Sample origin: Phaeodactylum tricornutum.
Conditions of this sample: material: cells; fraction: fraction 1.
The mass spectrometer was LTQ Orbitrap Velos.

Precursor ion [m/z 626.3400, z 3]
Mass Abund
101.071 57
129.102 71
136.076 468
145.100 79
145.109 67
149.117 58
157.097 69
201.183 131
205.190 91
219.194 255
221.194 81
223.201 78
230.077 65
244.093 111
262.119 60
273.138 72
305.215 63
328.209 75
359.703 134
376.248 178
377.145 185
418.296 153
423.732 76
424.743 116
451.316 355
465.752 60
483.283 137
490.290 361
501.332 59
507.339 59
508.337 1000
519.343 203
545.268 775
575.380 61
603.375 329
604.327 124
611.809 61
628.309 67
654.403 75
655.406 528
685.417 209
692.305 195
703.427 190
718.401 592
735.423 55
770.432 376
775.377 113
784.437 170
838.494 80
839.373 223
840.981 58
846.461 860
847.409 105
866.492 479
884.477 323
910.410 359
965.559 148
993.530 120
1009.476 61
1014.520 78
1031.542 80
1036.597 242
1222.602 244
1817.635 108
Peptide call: (itraq8)-ANLDQFNDFGK(itraq8) (near certain)
Chemical formula: C70[13C]14H129N21[15N]2O25
Monoisotopic mass: 1875.9940 Da
Precursor mass error: +2.2 ppm
Share of listed intensity explained: 49%
Bond coverage: 10 of 10
Residues whose order the peaks leave open: none
Assignments: 101.07 Q immonium; 230.08 ND internal; 244.09 DQ internal; 262.12 FN internal; 305.22 whole tag; 328.21 y(3)++; 376.25 b(1); 377.15 FND internal; 451.32 y(1); 490.29 b(2); 508.34 y(2); 575.38 a(3); 603.38 b(3); 655.41 y(3); 718.40 b(4); 770.43 y(4); 846.46 b(5); 884.48 y(5); 993.53 b(6); 1014.52 y(6)-NH3; 1031.54 y(6); 1222.60 b(8)